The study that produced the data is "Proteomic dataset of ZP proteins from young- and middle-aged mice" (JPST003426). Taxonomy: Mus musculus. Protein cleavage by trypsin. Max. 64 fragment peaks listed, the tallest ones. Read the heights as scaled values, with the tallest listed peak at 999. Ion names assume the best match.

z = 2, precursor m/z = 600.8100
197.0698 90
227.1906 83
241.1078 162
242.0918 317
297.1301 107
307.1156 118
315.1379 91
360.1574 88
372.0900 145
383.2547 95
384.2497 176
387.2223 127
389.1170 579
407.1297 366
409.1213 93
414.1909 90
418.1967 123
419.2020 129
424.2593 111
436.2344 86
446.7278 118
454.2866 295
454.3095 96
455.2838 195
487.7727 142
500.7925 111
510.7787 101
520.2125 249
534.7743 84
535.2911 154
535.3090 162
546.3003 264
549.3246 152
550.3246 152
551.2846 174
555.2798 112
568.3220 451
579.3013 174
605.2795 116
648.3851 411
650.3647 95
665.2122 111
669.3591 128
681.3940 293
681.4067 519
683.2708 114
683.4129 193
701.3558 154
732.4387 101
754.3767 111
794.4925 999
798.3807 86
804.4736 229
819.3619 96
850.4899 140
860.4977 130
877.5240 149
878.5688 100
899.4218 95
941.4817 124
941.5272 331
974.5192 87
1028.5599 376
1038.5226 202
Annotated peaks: 794.49 [y7], 389.12 [b3-18], 681.41 [y6], 568.32 [y5], 1028.56 [y9], 941.53 [y8], 520.21 [b4], 877.52 [y8-64], 754.38 [b7-64], 436.23 [internal LNAH]
Putative peptide: [Carbamidomethyl]-DSM[Oxidation]LLNAHVK
ID confidence: 65%
Next best: D[Carbamidomethyl]SM[Oxidation]LLNAHVK, probability 20%
Protein match: Zona pellucida sperm-binding protein 2 (Zp2, P20239) | Location: 463-472 | Organism: Mus musculus | Measured neutral mass: 1199.605 Da